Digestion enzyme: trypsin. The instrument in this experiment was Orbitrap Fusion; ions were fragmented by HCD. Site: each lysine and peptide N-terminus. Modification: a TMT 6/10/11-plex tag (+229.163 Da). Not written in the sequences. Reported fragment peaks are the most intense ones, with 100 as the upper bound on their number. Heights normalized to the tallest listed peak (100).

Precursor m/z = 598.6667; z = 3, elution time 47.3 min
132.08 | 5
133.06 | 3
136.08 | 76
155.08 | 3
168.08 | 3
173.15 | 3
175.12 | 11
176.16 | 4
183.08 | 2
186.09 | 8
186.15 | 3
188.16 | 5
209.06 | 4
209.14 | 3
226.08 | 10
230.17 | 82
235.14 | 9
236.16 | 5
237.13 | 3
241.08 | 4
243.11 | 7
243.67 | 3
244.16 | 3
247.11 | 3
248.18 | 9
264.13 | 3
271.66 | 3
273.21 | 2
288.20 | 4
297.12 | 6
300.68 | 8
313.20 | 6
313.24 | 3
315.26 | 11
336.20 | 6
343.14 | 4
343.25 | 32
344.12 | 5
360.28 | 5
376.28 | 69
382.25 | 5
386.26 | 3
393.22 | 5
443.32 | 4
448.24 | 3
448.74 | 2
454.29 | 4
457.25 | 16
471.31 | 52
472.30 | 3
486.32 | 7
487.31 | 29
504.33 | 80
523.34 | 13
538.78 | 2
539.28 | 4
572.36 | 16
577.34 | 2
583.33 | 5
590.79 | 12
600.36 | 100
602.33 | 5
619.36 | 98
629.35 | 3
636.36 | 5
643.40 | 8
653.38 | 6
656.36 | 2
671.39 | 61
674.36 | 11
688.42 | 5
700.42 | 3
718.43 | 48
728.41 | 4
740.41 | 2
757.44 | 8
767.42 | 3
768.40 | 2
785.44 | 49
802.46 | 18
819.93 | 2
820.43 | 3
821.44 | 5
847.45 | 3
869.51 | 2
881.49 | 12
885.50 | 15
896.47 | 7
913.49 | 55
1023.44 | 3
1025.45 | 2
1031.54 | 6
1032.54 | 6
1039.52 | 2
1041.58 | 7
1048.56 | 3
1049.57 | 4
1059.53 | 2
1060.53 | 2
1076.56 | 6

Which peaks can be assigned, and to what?
y1 +K 376.28, y2 +Q 504.33, y3 +D 619.36, y4 +V 718.43, y5 +Y 881.49, b1 +L 343.25, b2 +Q 471.31, b3 +E 600.36, b4 +A 671.39, b5 +N 785.44, b6 +Q 913.49, b7 +Y 1076.56, y2-18 486.32, y2-17 487.31, y2-17(2+) 244.16, y3-17 602.33, y4-18 700.42, b2-17 454.29, b3-17 583.33, b4-18 653.38, b5-18 767.42, b5-17 768.40, b6-17 896.47, b7-17 1059.53, a1 315.26, a2 443.32, a3 572.36, a4 643.40, a5 757.44, a6 885.50, a7 1048.56, internal-AN 186.09, internal-NQ 243.11, immonium Y 136.08, intact tag 230.17, a7 13C 1049.57, b7-17 13C 1060.53

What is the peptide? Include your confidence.
LQEANQYVDQK
Match probability: 99%